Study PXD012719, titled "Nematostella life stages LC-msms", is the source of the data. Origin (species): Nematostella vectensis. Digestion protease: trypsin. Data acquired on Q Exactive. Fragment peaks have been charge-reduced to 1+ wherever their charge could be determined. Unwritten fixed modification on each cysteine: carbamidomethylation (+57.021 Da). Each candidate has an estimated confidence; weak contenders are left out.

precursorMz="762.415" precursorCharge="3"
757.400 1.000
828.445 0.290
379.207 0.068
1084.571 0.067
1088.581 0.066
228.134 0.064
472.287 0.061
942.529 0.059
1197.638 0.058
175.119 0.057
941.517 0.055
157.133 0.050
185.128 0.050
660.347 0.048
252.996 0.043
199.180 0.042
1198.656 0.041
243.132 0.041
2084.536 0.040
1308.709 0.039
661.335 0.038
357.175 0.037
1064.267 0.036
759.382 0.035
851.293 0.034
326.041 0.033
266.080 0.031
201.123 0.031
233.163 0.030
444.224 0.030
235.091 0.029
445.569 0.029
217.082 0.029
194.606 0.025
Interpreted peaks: y1 (175.119); y4 (472.287); y6 (660.347); y7 (757.400); y7++ (379.207); y8 (828.445); y9 (941.517); y10 (1088.581); b11 (1084.571); b12 (1197.638); y4-NH3++ (228.134); int LA-CO (157.133); int LA (185.128); int IS (201.123); int DT (217.082); y9 iso1 (942.529)
Best hit: ADTATGNILLNIFLAPGMPISR
Estimated probability: 0.90
Formula: C102H169N27O30S
Matched intensity: 76%
Species: Nematostella vectensis